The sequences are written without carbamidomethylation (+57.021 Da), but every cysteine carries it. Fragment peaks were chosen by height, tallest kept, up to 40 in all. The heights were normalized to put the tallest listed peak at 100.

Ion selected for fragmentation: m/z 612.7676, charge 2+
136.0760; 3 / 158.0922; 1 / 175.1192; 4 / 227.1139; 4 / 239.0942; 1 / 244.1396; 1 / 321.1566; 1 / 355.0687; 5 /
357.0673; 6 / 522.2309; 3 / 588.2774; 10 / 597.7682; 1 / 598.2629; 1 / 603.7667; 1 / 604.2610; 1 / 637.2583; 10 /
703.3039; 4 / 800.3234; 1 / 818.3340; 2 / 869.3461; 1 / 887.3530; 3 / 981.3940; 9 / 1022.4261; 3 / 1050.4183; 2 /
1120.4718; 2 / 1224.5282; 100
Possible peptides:
1. SRYDDYSYR: 0.99
PTMs: none
Chemical formula: C53H73N15O19
Calculated mass: 1223.5207 Da
Mass error: -0.1 ppm
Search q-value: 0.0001
Observed mass: 1223.521 Da
Residues the ladder does not order: S1-R2
Fragment annotation: imm(Y) 136.0760 | y1-NH3 158.0922 | y1 175.1192 | b2-NH3 227.1139 | b2 244.1396 | y2-NH3 321.1566 | b4 522.2309 | y4 588.2774 | precursor-H2O 2+ 603.7667 | b5 637.2583 | y5 703.3039 | b6 800.3234 | y6 818.3340 | b7-H2O 869.3461 | b7 887.3530 | y7 981.3940 | a8 1022.4261 | b8 1050.4183 | y8-NH3 1120.4718 | precursor 1224.5282

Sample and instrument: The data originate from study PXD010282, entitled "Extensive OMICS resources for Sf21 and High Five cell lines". The study's record names Spodoptera frugiperda and Trichoplusia ni. Peptides were produced with trypsin as the protease. Charge deconvolution was applied to those fragments whose charge was readable.